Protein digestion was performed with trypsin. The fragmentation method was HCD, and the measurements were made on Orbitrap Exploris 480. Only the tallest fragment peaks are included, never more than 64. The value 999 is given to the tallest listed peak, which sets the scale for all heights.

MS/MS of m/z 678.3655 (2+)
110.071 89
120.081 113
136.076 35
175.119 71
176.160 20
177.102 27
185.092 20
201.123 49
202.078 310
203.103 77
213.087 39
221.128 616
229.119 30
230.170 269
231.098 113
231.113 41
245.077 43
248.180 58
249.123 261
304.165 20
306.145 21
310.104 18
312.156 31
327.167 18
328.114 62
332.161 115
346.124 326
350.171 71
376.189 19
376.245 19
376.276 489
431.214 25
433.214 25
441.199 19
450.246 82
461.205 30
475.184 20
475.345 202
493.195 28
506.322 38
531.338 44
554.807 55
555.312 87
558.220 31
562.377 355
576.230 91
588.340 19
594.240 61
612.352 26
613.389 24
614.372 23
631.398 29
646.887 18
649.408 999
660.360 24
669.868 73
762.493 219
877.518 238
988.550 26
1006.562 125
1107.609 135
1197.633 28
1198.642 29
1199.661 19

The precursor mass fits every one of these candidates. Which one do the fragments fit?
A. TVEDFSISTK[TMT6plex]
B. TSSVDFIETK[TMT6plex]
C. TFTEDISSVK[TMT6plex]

The answer is C, TFTEDISSVK[TMT6plex].

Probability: 0.99
Interpreted peaks: y1+ (376.276); y2+ (475.345); y3+ (562.377); y4+ (649.408); y5+ (762.493); y6+ (877.518); y7+ (1006.562); y8+ (1107.609); b2+ (249.123); b3+ (350.171); b5+ (594.240); y4-H2O+ (631.398); y7-H2O+ (988.550); b2-H2O+ (231.113); b3-H2O+ (332.161); b4-H2O+ (461.205); b5-H2O+ (576.230); a2+ (221.128); int(IS) (201.123); int(TE-CO) (203.103); int(TE-H2O) (213.087); int(DI) (229.119); int(TE) (231.098); int(ED) (245.077); int(TED-H2O) (328.114); int(TED) (346.124); int(FTED) (493.195); imm F (120.081); cleaved tag (230.170)